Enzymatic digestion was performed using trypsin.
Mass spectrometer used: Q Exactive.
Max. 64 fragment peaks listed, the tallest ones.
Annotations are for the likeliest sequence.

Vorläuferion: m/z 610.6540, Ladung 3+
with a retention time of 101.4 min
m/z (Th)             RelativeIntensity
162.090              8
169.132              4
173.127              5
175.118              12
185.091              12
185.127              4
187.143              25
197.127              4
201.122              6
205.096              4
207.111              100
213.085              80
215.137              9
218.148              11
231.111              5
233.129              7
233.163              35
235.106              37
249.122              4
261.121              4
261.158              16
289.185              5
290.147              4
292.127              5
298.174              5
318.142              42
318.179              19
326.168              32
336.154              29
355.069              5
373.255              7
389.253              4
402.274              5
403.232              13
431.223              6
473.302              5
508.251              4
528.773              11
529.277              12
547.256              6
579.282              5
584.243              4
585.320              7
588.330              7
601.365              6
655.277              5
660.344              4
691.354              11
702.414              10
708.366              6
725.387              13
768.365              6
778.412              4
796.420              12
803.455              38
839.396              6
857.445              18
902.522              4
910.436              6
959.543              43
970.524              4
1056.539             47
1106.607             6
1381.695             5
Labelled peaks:
- internal PD-CO, 185.09
- internal AL, 185.13
- internal TL-CO, 187.14
- internal TL-H2O, 197.13
- y2-NH3, 201.12
- a2, 207.11
- internal PD, 213.09
- internal TL, 215.14
- y2, 218.15
- internal FT-H2O, 231.11
- internal PY-CO, 233.13
- b2, 235.11
- internal FT, 249.12
- internal PY, 261.12
- y3, 289.19
- b3-H2O, 318.14
- internal LPD, 326.17
- b3, 336.15
- y4, 402.27
- b4-H2O, 431.22
- y5, 473.30
- y10++, 528.77
- y10++ isotope, 529.28
- internal PYAHD, 584.24
- y11++, 585.32
- y6, 588.33
- internal PYAHDA, 655.28
- y13++, 691.35
- y7-NH3, 708.37
- y7, 725.39
- y8-H2O, 778.41
- y8, 796.42
- y10, 1056.54
- y13, 1381.70
Best candidate: SFTLPDLPYAHDALAAK 0.99
PTMs: none
Theoretical neutral mass: 1828.9359 Da
Error: +2.3 ppm
Matched intensity: 65%
Bonds covered: 12 of 16
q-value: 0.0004
Observed mass: 1828.940 Da